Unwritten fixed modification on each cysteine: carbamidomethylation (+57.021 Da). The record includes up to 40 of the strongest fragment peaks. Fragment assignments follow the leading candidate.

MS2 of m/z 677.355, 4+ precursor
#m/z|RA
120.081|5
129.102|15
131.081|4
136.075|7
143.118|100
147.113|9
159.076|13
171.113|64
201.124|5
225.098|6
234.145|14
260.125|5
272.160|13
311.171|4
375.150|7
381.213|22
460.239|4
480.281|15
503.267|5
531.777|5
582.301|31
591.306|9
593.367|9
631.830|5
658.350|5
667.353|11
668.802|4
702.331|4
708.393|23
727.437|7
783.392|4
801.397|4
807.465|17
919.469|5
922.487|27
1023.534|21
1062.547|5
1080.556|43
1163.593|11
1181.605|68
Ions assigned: y1 (147.113); y7 (727.437); b2 (225.098); b9 (919.469); b9^2 (460.239); y1-H2O (129.102); Imm-Y (136.075)
Ranking:
1) SHLGRPDGVPMPDKYSLEPVAAELK - possible

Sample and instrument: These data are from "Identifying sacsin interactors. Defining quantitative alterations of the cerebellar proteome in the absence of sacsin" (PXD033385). Species listed for the study: Homo sapiens and Mus musculus. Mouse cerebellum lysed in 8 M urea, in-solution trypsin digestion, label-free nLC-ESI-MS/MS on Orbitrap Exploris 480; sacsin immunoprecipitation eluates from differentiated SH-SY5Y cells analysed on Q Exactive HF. Experimental condition: strain: C57BL/6; material: cerebellum; genotype: Sacs knockout; extract: whole tissue lysate (8 M urea); method: Orbitrap Exploris 480. Protease used: trypsin. Note that fragmentation was by HCD.